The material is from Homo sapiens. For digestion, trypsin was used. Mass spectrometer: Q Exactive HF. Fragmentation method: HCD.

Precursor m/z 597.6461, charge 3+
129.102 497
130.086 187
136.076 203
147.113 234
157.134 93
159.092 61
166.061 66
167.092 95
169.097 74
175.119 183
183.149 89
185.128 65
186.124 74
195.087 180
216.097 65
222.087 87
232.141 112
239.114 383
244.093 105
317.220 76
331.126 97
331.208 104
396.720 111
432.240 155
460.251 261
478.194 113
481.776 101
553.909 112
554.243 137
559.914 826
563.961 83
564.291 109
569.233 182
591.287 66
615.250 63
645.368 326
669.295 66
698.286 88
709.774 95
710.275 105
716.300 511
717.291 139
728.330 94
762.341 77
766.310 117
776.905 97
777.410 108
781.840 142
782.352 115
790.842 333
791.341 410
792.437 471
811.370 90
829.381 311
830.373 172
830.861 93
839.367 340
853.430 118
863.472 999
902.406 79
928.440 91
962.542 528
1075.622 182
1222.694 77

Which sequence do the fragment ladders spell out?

With a charge of 3+, the precursor at m/z 597.6461 amounts to 1789.916 Da as a neutral molecule.

y series read C-terminus first; origin at water plus a proton (19.018):
y1 175.119: +156.101 = R
y2 232.141: +57.022 = G
y3 331.208: +99.067 = V
y4 460.251: +129.043 = E
y5 645.368: +185.117 = K(+57.02)
y6 792.437: +147.069 = F
y7 863.472: +71.035 = A
y8 962.542: +99.070 = V
y9 1075.622: +113.080 = L/I
y10 1222.694: +147.072 = F
Final y -> MH+: 568.23 = residues left unassigned

b series read N-terminus first; origin at a proton (1.007):
b2 239.114: +238.107 = perhaps H + T (order unknown)
b 569.233: +330.119 = residues left unassigned
b 716.300: +147.067 = F
b 829.381: +113.081 = L/I

Together the steps give [gap 238.107][gap 330.119]FLVAFK[+57.0215]EVGR, with each open stretch written as its mass. L stands for leucine or isoleucine, which have the same mass.

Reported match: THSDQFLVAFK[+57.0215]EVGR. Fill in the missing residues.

The gap of 238.107 is TH, calculated 238.107.
The gap of 330.119 is SDQ, calculated 330.118.
Whole peptide: calculated 1789.911 Da, measured 1789.916.

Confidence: 85%
Explained peaks:
m/z 175.119: y1
m/z 216.097: internal DQ-CO
m/z 232.141: y2
m/z 239.114: b2
m/z 244.093: internal DQ
m/z 331.126: internal SDQ
m/z 331.208: y3
m/z 396.720: y6^2
m/z 432.240: y7^2
m/z 460.251: y4
m/z 478.194: internal SDQF
m/z 481.776: y8^2
m/z 563.961: y14^3
m/z 564.291: y14^3 isotope
m/z 569.233: b5
m/z 645.368: y5
m/z 698.286: b6-H2O
m/z 716.300: b6
m/z 776.905: y13^2
m/z 777.410: y13^2 isotope
m/z 792.437: y6
m/z 811.370: b7-H2O
m/z 829.381: b7
m/z 863.472: y7
m/z 962.542: y8
m/z 1075.622: y9
m/z 1222.694: y10